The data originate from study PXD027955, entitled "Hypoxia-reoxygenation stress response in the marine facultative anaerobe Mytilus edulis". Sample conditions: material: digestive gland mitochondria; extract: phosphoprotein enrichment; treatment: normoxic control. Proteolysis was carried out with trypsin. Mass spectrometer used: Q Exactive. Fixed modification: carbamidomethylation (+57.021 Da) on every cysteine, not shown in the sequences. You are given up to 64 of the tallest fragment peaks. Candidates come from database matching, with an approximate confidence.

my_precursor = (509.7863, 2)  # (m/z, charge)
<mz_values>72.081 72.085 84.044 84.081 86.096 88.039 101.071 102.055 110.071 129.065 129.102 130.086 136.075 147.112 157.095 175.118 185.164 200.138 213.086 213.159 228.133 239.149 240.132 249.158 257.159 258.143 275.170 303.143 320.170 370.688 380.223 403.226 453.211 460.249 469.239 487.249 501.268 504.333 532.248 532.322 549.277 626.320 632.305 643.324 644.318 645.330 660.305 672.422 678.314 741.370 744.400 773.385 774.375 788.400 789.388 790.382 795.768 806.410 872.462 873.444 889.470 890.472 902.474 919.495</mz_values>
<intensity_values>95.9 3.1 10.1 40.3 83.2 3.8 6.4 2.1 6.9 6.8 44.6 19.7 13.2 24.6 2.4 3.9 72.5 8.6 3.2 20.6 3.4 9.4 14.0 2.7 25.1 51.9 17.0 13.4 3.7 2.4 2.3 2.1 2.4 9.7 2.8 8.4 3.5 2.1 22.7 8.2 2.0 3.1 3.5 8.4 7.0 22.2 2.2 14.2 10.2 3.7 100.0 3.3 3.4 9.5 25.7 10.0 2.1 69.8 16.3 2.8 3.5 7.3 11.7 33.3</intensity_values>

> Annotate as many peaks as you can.
147.112: y1 +K, 275.170: y2 +Q, 487.249: y4 +PD, 806.410: y6 +YR, 919.495: y7 +L, 460.249: y7++, 213.159: b2 +VL, 532.322: b4 +YR, 744.400: b6 +PD, 872.462: b7 +Q, 129.102: y1-H2O, 130.086: y1-NH3, 257.159: y2-H2O, 258.143: y2-NH3, 469.239: y4-H2O, 626.320: y5-NH3, 788.400: y6-H2O, 789.388: y6-NH3, 902.474: y7-NH3, 185.164: a2, 501.268: prec-NH3++, 213.086: internal PD, 320.170: internal YR, 532.248: internal YRPD, 72.081: imm(V), 84.044: imm(Q-NH3), 84.081: imm(K-NH3), 86.096: imm(L/I), 88.039: imm(D), 101.071: imm(Q), 136.075: imm(Y)

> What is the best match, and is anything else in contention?
VLYRPDQK (very strong, 99%)

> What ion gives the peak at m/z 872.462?
The peak at m/z 872.462 comes from b7, that is, the first 7 residues (VLYRPDQ), charge 1+.

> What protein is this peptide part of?
PHB2 (MEDL_23661, A0A8S3RSP0), residues 105 to 112.

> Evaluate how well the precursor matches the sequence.
The error is -2.6 ppm relative to the theoretical m/z of 509.7876.